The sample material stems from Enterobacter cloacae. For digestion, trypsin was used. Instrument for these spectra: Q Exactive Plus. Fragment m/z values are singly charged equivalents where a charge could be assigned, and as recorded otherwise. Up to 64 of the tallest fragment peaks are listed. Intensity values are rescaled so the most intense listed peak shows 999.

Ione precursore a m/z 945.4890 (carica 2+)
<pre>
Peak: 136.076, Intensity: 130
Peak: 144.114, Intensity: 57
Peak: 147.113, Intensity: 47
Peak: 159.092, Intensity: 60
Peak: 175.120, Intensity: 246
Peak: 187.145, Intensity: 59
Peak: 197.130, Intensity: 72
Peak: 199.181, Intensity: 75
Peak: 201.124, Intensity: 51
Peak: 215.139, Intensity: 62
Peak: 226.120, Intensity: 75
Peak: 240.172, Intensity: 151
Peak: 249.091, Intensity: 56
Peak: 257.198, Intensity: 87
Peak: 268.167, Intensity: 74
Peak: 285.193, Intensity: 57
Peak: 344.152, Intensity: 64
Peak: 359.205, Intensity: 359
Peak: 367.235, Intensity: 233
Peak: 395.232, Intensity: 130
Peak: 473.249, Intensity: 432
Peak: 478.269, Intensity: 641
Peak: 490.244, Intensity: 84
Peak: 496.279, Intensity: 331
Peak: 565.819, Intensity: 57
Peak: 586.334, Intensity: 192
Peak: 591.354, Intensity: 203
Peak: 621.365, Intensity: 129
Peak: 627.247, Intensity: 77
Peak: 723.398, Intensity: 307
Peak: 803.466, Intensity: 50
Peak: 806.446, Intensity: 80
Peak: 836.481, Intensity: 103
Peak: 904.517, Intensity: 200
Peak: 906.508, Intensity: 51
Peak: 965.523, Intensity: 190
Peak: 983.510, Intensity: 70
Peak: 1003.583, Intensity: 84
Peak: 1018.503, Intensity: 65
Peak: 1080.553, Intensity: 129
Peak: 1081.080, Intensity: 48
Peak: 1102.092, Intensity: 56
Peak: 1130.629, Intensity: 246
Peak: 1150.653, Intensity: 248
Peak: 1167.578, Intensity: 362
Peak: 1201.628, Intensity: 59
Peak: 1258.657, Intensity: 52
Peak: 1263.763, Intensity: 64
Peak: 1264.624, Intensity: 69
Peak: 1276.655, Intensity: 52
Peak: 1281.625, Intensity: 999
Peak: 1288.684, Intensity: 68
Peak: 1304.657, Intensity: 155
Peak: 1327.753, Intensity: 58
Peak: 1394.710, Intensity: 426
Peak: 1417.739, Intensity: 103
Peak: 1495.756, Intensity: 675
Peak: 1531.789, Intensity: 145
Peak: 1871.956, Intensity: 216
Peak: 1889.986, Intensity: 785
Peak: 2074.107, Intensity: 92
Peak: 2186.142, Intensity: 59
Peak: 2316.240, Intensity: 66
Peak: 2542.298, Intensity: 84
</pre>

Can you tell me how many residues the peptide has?
The peptide is 17 residues long.

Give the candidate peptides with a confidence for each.
[Gln->pyro-Glu]-QGLITINSDELHINPSR
Reliability: 0.99

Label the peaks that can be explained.
1281.63: y11 | 1889.99: prec | 1495.76: y13 | 478.27: b5-H2O | 473.25: y4 | 1394.71: y12 | 359.21: y3 | 496.28: b5 | 175.12: y1 | 367.24: a4 | 591.35: b6-H2O | 586.33: y5 | 965.52: y8 | 1304.66: b12 | 1531.79: b14 | 395.23: b4 | 1080.55: y9 | 1417.74: b13 | 836.48: y7 | 197.13: internal-IT-H2O | 215.14: internal-IT | 187.15: internal-IT-CO | 1276.66: a12

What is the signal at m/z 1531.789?
For m/z 1531.789, the assignment is b14: the first 14 residues (QGLITINSDELHIN), charge 1+.